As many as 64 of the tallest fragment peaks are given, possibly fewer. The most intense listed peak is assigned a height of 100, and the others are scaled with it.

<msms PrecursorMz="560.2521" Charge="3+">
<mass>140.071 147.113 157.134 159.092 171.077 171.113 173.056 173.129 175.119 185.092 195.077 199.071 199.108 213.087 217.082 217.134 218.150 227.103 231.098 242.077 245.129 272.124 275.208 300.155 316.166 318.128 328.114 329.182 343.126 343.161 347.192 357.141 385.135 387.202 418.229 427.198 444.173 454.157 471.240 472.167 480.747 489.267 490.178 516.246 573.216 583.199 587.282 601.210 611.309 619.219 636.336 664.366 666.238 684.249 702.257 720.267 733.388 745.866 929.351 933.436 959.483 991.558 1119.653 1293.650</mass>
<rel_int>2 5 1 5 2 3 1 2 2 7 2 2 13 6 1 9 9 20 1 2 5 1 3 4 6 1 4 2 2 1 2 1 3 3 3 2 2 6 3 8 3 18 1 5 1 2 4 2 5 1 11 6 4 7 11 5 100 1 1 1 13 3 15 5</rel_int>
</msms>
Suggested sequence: ETDGSETPEPFAAEAK (0.99)
Modified residues: none | Molecular formula: C71H107N17O30 | Monoisotopic mass: 1677.7370 Da | Explained intensity: 74% | Bonds covered: 11 of 15 | Protein: Staphylococcal nuclease domain-containing protein 1 (Snd1, Q78PY7) | Location: 234-249 | Species: Mus musculus | Measured neutral mass: 1677.734 Da
Peak labels: y1 at 147.113; y2 at 218.150; y3 at 347.192; y4 at 418.229; y5 at 489.267; y6 at 636.336; y7 at 733.388; y9 at 959.483; b2 at 231.098; b5 at 490.178; b6 at 619.219; b7 at 720.267; y3-H2O at 329.182; y9-H2O++ at 471.240; b2-H2O at 213.087; b3-H2O at 328.114; b4-H2O at 385.135; b5-H2O at 472.167; b6-H2O at 601.210; b7-H2O at 702.257; a3 at 318.128; int TP-CO at 171.113; int DG at 173.056; int TD-H2O at 199.071; int TP at 199.108; int TD at 217.082; int PF-CO at 217.134; int PE at 227.103; int PF at 245.129; int AAE at 272.124; int PFA at 316.166; int AAEA at 343.161; int PFAA at 387.202; int PFAAE at 516.246; int PFAAEA at 587.282

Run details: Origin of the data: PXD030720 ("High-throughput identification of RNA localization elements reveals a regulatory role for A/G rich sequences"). organism=Mus musculus. Conditions of this sample: material: RNA pull-down eluate from differentiated neuronal cell lysate; extract: desthiobiotinylated RNA affinity purification. Digestion protease: trypsin. The peptides were measured on Q Exactive HF. Fragment peaks have been charge-reduced to 1+ wherever their charge could be determined.